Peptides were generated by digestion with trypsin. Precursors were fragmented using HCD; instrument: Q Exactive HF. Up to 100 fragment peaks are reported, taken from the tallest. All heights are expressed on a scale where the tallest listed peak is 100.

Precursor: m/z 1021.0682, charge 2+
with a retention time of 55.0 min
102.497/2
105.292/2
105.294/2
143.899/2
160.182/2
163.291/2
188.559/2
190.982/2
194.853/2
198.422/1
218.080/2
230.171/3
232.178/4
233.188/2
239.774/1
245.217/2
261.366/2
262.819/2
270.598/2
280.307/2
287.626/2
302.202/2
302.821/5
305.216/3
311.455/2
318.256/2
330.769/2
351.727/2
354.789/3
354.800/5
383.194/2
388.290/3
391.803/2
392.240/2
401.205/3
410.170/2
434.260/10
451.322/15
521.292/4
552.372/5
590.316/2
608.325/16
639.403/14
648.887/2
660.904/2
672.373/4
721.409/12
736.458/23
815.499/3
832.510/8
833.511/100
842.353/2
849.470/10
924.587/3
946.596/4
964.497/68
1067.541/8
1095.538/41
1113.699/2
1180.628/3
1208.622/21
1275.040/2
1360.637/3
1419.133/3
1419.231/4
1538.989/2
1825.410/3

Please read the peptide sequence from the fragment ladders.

Precursor m/z = 1021.0682, charge = 2+, neutral mass = 2040.122 Da.

The y ions, taken from the C-terminus, build up from water plus a proton (19.018):
y1 451.322: +432.304 = K(+304.21)
y2 552.372: +101.050 = T
y3 639.403: +87.031 = S
y4 736.458: +97.055 = P
y5 833.511: +97.053 = P
y6 946.596: +113.085 = L/I
Spacing between the final y ion and MH+: 1094.53 = an unread stretch

With a proton (1.007) as the starting point, the b ladder from the N-terminus reads:
b1 434.260: +433.253 = E with the terminal +304.21
b2 521.292: +87.032 = S
b3 608.325: +87.033 = S
b4 721.409: +113.084 = L/I
b5 849.470: +128.061 = Q
b6 964.497: +115.027 = D
b7 1095.538: +131.041 = M
b8 1208.622: +113.084 = L/I

The matched peptide is (+304.21)-ESSLQDMLPPSTK(+304.21), calculated mass 2040.106 Da. The steps do not tell L from I, so the letters chosen there are not shown by the ladders.

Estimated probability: 99%
Fragment matches: 305.216 is tag ion, 383.194 is internal PPST, 434.260 is b1+, 451.322 is y1+, 521.292 is b2+, 552.372 is y2+, 590.316 is b3-H2O+, 608.325 is b3+, 639.403 is y3+, 721.409 is b4+, 736.458 is y4+, 815.499 is y5-H2O+, 833.511 is y5+, 849.470 is b5+, 946.596 is y6+, 964.497 is b6+, 1067.541 is a7+, 1095.538 is b7+, 1180.628 is a8+, 1208.622 is b8+